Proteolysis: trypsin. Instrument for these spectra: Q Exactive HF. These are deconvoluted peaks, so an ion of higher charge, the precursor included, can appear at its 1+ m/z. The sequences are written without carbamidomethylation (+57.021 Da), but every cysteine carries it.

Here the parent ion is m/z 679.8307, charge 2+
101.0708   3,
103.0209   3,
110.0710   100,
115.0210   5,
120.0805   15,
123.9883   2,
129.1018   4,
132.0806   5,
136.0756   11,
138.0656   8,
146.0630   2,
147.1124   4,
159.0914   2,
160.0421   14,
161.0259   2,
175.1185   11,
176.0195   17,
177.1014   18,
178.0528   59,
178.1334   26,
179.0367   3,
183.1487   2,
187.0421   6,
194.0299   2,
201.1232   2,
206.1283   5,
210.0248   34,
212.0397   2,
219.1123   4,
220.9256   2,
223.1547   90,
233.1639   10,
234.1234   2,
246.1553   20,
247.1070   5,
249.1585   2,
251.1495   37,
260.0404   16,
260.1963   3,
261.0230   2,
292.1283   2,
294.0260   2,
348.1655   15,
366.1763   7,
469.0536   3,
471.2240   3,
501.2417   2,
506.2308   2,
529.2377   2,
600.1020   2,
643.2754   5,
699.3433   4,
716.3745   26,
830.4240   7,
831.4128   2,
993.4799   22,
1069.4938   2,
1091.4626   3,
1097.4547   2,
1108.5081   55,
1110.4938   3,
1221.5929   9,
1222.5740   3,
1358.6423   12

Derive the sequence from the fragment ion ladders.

With m/z 679.8307 and charge 2+, the precursor has a neutral mass of 1357.647 Da.

y series (read from the C-terminus; start 19.018, water plus a proton):
y1 175.1185: +156.1007 = R
y2 246.1553: +71.0368 = A
y ion 716.3745: +470.2192 = an unresolved gap
y ion 830.4240: +114.0495 = N
y ion 993.4799: +163.0559 = Y
y ion 1108.5081: +115.0282 = D
y ion 1221.5929: +113.0848 = L/I
End of the y ladder to MH+: 137.06 = H

b-ion ladder, read starting at the N-terminus, from a single proton (1.007):
b2 251.1495: +250.1422 = tentatively H + L/I, order unknown
b3 366.1763: +115.0268 = D
b4 529.2377: +163.0614 = Y
b5 643.2754: +114.0377 = N

Putting the steps together: HLDYN<470.2192>AR. This is not a full sequence. I and L are not distinguished.

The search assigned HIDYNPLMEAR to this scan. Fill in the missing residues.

PLME weighs 470.220, for the gap of 470.2192.
The whole peptide comes to 1357.645 Da, against 1357.647 measured.

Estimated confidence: 0.99
Fragment ions:
110.07  imm H
136.08  imm Y
175.12  y1
223.15  a2
246.16  y2
251.15  b2
348.17  b3-H2O
366.18  b3
471.22  internal-PLME
501.24  a4
529.24  b4
643.28  b5
699.34  y6-NH3
716.37  y6
830.42  y7
993.48  y8
1108.51  y9
1221.59  y10
1358.64  parent